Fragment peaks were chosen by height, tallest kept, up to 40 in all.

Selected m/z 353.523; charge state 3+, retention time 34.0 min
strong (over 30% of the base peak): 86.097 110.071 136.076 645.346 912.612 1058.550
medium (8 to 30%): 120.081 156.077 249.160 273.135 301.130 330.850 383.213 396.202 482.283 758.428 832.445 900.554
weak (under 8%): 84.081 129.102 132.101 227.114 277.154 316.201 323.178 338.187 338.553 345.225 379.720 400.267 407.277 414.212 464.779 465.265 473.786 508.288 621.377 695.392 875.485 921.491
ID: HYLYVRAH 99%
Calculated monoisotopic mass: 1057.5457 Da; Share of listed intensity explained: 73%; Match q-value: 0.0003; Protein match: Ribosomal RNA-processing protein 7 homolog A (RRP7A, Q9Y3A4); Species: Homo sapiens; Observed mass: 1057.547 Da; Residues whose order the peaks leave open: none
Fragment matches: 156.077 [y1], 227.114 [y2], 383.213 [y3], 482.283 [y4], 645.346 [y5], 323.178 [y5++], 758.428 [y6], 379.720 [y6++], 921.491 [y7], 301.130 [b2], 414.212 [b3], 832.445 [b6], 396.202 [b3-H2O], 273.135 [a2], 1058.550 [precursor], 249.160 [int(YL-CO)], 277.154 [int(YL)], 86.097 [Imm-L/I], 110.071 [Imm-H], 136.076 [Imm-Y]

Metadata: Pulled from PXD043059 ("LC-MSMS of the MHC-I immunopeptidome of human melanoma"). Sample origin: Homo sapiens. Sample details: extract: MHC class I immunoprecipitated peptides. Peptides analyzed as is, no protease digest. Recorded on orbitrap.